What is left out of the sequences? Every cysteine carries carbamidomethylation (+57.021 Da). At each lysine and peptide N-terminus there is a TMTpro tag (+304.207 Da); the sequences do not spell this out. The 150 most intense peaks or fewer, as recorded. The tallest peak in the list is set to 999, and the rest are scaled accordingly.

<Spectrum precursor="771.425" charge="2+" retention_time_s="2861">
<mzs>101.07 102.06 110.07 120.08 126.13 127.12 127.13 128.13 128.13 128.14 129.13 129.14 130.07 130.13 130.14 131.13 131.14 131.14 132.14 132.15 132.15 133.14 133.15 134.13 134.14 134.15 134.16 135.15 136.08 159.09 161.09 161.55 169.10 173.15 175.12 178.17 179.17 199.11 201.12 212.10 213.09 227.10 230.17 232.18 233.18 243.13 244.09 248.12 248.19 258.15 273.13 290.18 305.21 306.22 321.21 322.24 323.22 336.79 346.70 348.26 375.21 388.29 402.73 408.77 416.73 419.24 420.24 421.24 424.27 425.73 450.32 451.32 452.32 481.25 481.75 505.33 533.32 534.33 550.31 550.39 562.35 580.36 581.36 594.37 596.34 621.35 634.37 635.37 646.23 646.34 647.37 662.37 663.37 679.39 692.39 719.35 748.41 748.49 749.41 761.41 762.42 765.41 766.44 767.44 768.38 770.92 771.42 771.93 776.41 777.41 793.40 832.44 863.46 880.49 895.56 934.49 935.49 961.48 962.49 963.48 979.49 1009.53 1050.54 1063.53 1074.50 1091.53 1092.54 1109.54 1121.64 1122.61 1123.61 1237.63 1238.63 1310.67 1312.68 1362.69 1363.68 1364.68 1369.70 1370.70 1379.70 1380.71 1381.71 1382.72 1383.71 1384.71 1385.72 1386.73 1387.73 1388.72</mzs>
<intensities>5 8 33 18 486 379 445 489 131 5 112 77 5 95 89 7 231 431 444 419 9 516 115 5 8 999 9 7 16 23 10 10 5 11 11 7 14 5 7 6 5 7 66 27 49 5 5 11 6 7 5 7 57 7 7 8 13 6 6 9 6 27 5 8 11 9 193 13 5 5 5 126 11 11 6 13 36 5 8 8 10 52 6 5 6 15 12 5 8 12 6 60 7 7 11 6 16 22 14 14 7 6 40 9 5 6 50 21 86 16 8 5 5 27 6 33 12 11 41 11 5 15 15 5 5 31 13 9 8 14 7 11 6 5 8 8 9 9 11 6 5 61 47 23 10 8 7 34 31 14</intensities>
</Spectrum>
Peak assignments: y1 at 451.32, y2 at 580.36, y3 at 766.44, y4 at 880.49, y5 at 1009.53, y6 at 1122.61, b1 at 420.24, b2 at 533.32, b3 at 662.37, b4 at 776.41, b5 at 962.49, b6 at 1091.53, y2-H2O at 562.35, y4-NH3 at 863.46, b6-NH3 at 1074.50, a2 at 505.33, a3 at 634.37, a4 at 748.41, a5 at 934.49, a6 at 1063.53, precursor 2+ at 771.42, internal LE at 243.13, internal EN at 244.09, imm E at 102.06, imm W at 159.09, whole tag at 305.21, reporter ion at 126.13, reporter ion at 127.12, reporter ion at 127.13, reporter ion at 128.13, reporter ion at 128.13, reporter ion at 128.14, reporter ion at 129.13, reporter ion at 129.14, reporter ion at 130.13, reporter ion at 130.14, reporter ion at 131.13, reporter ion at 131.14, reporter ion at 131.14, reporter ion at 132.14, reporter ion at 132.15, reporter ion at 132.15, reporter ion at 133.14, reporter ion at 133.15, reporter ion at 134.15, reporter ion at 135.15, whole tag 13C at 306.22, b1 13C at 421.24, y1 13C at 452.32, b2 13C at 534.33, y2 13C at 581.36, b3 13C at 663.37, a4 13C at 749.41, y3 13C at 767.44, precursor 2+ 13C at 771.93, b4 13C at 777.41, a5 13C at 935.49, b5 13C at 963.48, b6 13C at 1092.54, y6 13C at 1123.61
Call: DLENWEK
Conf.: very high
Runners-up: none close
PTMs: only the fixed ones; Theoretical neutral mass: 1540.8383 Da; Cleavages seen: 6 of 6; Observed mass: 1540.835 Da; Residues whose order the peaks leave open: none

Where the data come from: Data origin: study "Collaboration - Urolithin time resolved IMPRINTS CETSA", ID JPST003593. The biological material was derived from Homo sapiens. Experimental condition: strain: HEK293; material: cells; fraction: 8. The digesting enzyme was trypsin. The measurements used Q Exactive as the mass spectrometer and HCD for fragmentation.